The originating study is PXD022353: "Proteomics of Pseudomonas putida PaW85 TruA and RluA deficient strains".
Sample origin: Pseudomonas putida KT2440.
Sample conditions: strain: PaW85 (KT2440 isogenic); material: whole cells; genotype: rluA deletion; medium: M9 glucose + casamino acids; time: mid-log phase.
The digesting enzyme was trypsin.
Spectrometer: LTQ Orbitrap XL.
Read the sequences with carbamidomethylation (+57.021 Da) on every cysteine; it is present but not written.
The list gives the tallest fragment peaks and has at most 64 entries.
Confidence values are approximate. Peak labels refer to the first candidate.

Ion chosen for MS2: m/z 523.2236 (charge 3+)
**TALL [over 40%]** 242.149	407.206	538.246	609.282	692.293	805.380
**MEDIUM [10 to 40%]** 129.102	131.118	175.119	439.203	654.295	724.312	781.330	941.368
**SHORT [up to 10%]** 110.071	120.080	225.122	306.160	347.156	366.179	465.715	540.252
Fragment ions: y1 175.119, y2 306.160, y3 407.206, b4-H2O 439.203, y4 538.246, b5-H2O 540.252, y5 609.282, b6-H2O 654.295, y6 724.312, y7 781.330, b9-H2O 941.368
Peptide candidates:
1) EGNRTNDGDAMTMR - 99%
PTMs: none; Calculated mass: 1566.6515 Da; Error: -1.6 ppm; Bonds covered: 7 of 13; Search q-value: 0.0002; Taxon: Pseudomonas putida; Precursor neutral mass: 1566.649 Da